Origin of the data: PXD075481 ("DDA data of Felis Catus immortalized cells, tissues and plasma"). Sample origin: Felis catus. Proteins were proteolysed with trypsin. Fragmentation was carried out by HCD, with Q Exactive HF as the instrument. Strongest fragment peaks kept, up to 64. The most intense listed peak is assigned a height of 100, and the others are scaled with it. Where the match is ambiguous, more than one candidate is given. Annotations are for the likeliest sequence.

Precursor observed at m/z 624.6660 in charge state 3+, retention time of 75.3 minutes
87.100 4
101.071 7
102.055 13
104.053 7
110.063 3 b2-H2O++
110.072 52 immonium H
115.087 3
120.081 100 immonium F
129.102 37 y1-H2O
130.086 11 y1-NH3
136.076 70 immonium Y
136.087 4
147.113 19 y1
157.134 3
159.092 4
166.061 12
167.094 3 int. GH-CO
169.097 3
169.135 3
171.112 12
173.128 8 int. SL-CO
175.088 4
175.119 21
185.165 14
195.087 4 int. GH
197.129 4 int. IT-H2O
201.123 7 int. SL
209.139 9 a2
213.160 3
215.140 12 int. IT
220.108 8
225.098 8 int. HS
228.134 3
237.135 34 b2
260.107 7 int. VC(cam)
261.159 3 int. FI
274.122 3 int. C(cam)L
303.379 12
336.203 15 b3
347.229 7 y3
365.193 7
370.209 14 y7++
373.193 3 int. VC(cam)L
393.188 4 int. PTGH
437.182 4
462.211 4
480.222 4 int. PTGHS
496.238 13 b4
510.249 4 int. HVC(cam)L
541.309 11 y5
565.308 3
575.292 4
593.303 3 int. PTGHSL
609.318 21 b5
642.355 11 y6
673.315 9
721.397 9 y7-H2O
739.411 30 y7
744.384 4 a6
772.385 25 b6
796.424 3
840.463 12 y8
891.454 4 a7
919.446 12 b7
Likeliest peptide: VHVC(cam)LYFITPTGHSLK
Match confidence: very strong
Molecular formula: C87H134N22O22S
Monoisotopic mass: 1870.9764 Da
Matched intensity: 78%
Bond coverage: 12 of 15
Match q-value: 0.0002
Protein: Septin-type G domain-containing protein (SEPTIN8, A0ABI7ZP90)
Species: Felis catus
Order not shown by the fragments: V1-H2, G12-H13, S14-L15